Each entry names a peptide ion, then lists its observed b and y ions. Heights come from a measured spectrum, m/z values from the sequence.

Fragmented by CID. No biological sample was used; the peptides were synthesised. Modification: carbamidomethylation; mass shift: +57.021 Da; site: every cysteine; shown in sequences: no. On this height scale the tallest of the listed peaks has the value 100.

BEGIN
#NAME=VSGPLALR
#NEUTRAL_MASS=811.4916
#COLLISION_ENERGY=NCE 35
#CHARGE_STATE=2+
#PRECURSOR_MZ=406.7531
# Product m/z, RA, annotation
175.1190, 7, y1
187.1077, 31, b2
244.1292, 3, b3
285.1921, 14, y5(2+)
288.2030, 9, y2
313.7029, 53, y6(2+)
341.1819, 2, b4
357.2189, 8, y7(2+)
359.2401, 12, y3
454.2660, 4, b5
472.3242, 6, y4
525.3031, 5, b6
569.3770, 18, y5
626.3984, 100, y6
638.3872, 6, b7
713.4304, 30, y7
END

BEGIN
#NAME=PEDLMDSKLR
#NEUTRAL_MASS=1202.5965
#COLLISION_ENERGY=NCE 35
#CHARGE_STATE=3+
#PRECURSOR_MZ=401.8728
# Product m/z, RA, annotation
175.1190, 5, y1
208.6526, 2, y3(2+)
227.1026, 5, b2
252.1686, 100, y4(2+)
288.2030, 24, y2
309.6821, 5, y5(2+)
342.1296, 6, b3
375.2024, 4, y6(2+)
416.2980, 4, y3
431.7444, 11, y7(2+)
455.2137, 8, b4
489.2579, 35, y8(2+)
503.3300, 5, y4
515.2497, 1, b9(2+)
553.7792, 30, y9(2+)
586.2542, 3, b5
618.3569, 6, y5
701.2811, 30, b6
749.3975, 2, y6
END

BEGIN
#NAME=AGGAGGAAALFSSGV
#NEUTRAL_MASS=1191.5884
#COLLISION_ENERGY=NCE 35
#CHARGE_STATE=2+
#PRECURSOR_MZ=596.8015
# Product m/z, RA, annotation
175.1077, 5, y2
257.1244, 3, b4
262.1397, 8, y3
314.1459, 2, b5
349.1718, 46, y4
371.1674, 3, b6
442.2045, 9, b7
496.2402, 100, y5
513.2416, 20, b8
584.2787, 38, b9
609.3243, 44, y6
680.3614, 34, y7
697.3628, 96, b10
751.3985, 16, y8
822.4356, 3, y9
844.4312, 93, b11
879.4570, 3, y10
931.4632, 20, b12
936.4785, 6, y11
1018.4952, 16, b13
1075.5167, 20, b14
END

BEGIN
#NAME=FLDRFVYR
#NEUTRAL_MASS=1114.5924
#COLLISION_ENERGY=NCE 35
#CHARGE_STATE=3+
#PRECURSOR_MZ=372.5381
# Product m/z, RA, annotation
261.1598, 11, b2
338.1823, 7, y2
428.2272, 100, y6(2+)
437.2507, 2, y3
484.7693, 34, y7(2+)
END

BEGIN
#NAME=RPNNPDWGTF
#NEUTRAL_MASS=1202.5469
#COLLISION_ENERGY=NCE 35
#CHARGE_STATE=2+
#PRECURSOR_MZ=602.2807
# Product m/z, RA, annotation
254.1611, 5, b2
267.1339, 7, y2
324.1554, 5, y3
368.2041, 2, b3
440.7067, 4, b7(2+)
469.2174, 6, b8(2+)
482.2470, 22, b4
510.2347, 25, y4
519.7412, 100, b9(2+)
579.2997, 2, b5
694.3267, 25, b6
722.3144, 17, y6
836.3574, 2, y7
880.4060, 32, b7
937.4275, 15, b8
950.4003, 2, y8
1038.4752, 17, b9
END